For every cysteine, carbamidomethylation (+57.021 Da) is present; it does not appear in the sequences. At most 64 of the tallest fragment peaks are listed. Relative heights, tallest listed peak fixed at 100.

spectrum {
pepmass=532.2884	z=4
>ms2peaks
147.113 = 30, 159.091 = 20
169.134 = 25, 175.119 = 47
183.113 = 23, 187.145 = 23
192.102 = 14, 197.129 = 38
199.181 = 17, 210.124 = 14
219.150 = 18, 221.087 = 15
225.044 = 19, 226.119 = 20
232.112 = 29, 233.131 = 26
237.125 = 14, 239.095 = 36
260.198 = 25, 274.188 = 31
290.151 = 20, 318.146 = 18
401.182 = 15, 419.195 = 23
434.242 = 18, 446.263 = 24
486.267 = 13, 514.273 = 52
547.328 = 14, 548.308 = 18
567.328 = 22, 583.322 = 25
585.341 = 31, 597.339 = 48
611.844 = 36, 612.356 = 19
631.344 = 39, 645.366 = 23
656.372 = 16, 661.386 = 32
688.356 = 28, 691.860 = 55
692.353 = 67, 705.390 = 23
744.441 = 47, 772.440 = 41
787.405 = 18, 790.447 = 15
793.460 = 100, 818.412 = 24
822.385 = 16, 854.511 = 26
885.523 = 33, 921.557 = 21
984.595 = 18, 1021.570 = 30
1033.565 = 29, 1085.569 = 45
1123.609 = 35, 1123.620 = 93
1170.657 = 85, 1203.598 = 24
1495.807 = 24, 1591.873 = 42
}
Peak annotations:
* 147.113 = y1+
* 169.134 = a2+
* 197.129 = b2+
* 260.198 = y2+
* 318.146 = int. PYG
* 419.195 = int. PYGT
* 446.263 = y4+
* 583.322 = y5+
* 611.844 = y11++
* 631.344 = b6+
* 645.366 = int. PYGTLL
* 691.860 = y12++
* 793.460 = y7+
* 921.557 = y8+
* 1123.609 = y10+
* 1495.807 = y13+
* 1591.873 = y14-NH3+
Possible identities:
  VPYGTLLCVSDKPLHGEIK [0.99]
Formula: C96H156N24O28S; Precursor mass error: +0.2 ppm; Bonds covered: 11 of 18; Organism: Enterobacter cloacae; Residues the ladder does not order: V1-P2, Y3-L6, S10-D11, P13-L14, G16-E17

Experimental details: Taxon: Enterobacter cloacae. Recorded for this sample: strain: ATCC 23355; material: cell lysate; extract: streptavidin enrichment of click-labelled proteins. Cleavage enzyme: trypsin. Data were collected on Q Exactive Plus. Fragment peaks have been charge-reduced to 1+ wherever their charge could be determined.